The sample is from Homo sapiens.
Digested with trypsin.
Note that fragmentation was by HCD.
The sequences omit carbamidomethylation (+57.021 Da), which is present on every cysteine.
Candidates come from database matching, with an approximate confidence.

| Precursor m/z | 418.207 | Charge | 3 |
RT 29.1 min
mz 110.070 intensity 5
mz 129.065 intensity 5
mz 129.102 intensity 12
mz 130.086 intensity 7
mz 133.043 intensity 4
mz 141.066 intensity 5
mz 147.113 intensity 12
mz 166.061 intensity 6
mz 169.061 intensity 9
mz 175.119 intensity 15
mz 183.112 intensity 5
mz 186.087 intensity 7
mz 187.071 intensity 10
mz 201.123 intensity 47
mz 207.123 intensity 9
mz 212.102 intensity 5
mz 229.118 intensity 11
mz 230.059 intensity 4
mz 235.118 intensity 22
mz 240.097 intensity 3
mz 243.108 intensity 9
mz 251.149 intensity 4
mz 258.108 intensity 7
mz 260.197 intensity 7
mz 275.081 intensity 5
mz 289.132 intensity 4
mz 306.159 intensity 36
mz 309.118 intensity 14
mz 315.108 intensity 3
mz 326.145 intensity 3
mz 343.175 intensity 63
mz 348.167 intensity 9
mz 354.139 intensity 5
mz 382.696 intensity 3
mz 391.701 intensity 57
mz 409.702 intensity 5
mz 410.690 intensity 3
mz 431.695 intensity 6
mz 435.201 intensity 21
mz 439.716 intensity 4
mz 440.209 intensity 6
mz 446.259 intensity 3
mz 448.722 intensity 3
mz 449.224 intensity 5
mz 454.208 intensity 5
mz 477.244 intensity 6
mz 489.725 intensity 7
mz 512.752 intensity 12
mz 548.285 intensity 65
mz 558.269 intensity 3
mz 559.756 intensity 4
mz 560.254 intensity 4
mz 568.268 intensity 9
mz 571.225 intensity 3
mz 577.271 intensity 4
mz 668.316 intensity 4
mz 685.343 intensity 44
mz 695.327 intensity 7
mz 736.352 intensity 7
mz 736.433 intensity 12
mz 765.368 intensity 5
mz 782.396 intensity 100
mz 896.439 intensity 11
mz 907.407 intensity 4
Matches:
* VEGANPHLEMR (prob. 99%)
Molecular formula: C52H85N17O17S; Monoisotopic mass: 1251.6030 Da; Matched intensity: 77%; Bonds covered: 9 of 10; Source protein: Cadherin-20 (CDH20, Q9HBT6); Organism: Homo sapiens; Precursor neutral mass: 1251.599 Da
Labelled peaks: 110.07 H immonium, 129.07 int(GA), 169.06 int(EG-H2O), 175.12 y1, 186.09 int(AN), 187.07 int(EG), 201.12 a2, 207.12 int(PH-CO), 212.10 int(NP), 229.12 b2, 235.12 int(PH), 240.10 int(EGA-H2O), 243.11 int(GAN), 251.15 int(HL), 258.11 int(EGA), 289.13 y2-NH3, 306.16 y2, 343.18 y5 2+, 382.70 y6-H2O 2+, 391.70 y6 2+, 435.20 y3, 439.72 y7-H2O 2+, 440.21 y7-NH3 2+, 448.72 y7 2+, 477.24 int(PHLE), 512.75 y9 2+, 548.29 y4, 568.27 b6, 577.27 y10 2+, 668.32 y5-NH3, 685.34 y5, 765.37 y6-NH3, 782.40 y6, 896.44 y7